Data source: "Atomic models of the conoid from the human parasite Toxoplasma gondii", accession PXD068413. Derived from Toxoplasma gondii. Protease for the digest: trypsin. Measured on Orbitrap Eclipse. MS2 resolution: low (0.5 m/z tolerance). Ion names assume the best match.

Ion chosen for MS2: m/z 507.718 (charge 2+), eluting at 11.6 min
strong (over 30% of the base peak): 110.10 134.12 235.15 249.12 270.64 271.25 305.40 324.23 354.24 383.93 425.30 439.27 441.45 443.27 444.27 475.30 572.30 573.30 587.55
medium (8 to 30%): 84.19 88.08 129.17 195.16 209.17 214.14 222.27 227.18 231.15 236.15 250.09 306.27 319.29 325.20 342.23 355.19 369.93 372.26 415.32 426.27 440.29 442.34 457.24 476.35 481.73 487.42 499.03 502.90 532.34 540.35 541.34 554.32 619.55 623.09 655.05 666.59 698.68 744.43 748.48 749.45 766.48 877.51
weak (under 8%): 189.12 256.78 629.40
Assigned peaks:
443.27,b4
354.24,b3-H2O
572.30,y5
235.15,b2
249.12,y2
441.45,b8(2+)
425.30,b4-H2O
439.27,y8(2+)
134.12,y1
383.93,b7(2+)
444.27,b4+i
573.30,y5+i
475.30,y4
540.35,b5
355.19,b3-H2O+i
231.15,y2-H2O
748.48,b7-H2O
426.27,b4-H2O+i
457.24,y4-H2O
554.32,y5-H2O
476.35,y4+i
541.34,b5+i
499.03,prec-H2O(2+)
766.48,b7
415.32,a4
749.45,b7-H2O+i
372.26,b3
877.51,y8
First choice: HPHAPPEDD (99%)
Chemical formula: C43H59N13O16 | Calculated monoisotopic mass: 1013.4203 Da | Backbone bonds with an ion: 7 of 8 | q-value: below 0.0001 | Precursor neutral mass: 1013.421 Da